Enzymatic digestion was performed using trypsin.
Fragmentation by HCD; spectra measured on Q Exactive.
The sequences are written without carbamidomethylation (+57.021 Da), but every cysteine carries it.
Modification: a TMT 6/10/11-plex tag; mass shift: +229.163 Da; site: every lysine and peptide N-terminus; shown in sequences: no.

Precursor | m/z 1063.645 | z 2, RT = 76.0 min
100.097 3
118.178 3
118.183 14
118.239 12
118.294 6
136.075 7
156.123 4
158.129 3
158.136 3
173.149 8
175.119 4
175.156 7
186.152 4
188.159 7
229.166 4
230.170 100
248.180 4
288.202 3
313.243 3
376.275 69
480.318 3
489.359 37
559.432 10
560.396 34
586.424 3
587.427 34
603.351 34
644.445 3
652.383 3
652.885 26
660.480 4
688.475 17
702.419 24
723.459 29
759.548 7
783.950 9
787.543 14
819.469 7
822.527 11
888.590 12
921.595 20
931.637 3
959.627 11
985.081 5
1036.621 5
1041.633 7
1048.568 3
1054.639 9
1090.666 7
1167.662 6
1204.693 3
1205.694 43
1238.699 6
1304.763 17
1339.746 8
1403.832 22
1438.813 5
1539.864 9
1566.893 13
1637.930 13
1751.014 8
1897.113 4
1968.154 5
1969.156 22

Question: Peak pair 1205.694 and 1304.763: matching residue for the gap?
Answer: It works out to 99.069, which fits valine (V) (residue mass 99.068).

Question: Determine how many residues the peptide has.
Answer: The peptide is 13 residues long.

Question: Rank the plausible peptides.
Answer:
1) KTVTAMDVVYALK (99%)

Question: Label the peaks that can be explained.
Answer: {"136.075": "immonium Y", "230.170": "whole tag", "376.275": "y1", "489.359": "y2", "559.432": "a1", "560.396": "y3", "587.427": "b1", "603.351": "b7^2", "652.885": "b8^2", "660.480": "a2", "688.475": "b2", "702.419": "b9^2", "723.459": "y4", "759.548": "a3", "783.950": "b10^2", "787.543": "b3", "819.469": "b11^2", "822.527": "y5", "888.590": "b4", "921.595": "y6", "931.637": "a5", "959.627": "b5", "1036.621": "y7", "1054.639": "p-H2O^2", "1090.666": "b6", "1167.662": "y8", "1205.694": "b7", "1238.699": "y9", "1304.763": "b8", "1339.746": "y10", "1403.832": "b9", "1438.813": "y11", "1539.864": "y12", "1566.893": "b10", "1637.930": "b11", "1751.014": "b12"}

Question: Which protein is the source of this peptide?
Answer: Histone H4 (P62796), residues 80 to 92 (not unique: other genes encoding it, 15).

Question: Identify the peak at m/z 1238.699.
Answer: m/z 1238.699 represents y9, namely the last 9 residues (AMDVVYALK), charge 1+.

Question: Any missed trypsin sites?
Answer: 1, C-terminal to K1.

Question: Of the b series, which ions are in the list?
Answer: b1, b2, b3, b4, b5, b6, b7, b8, b9, b10, b11 and b12.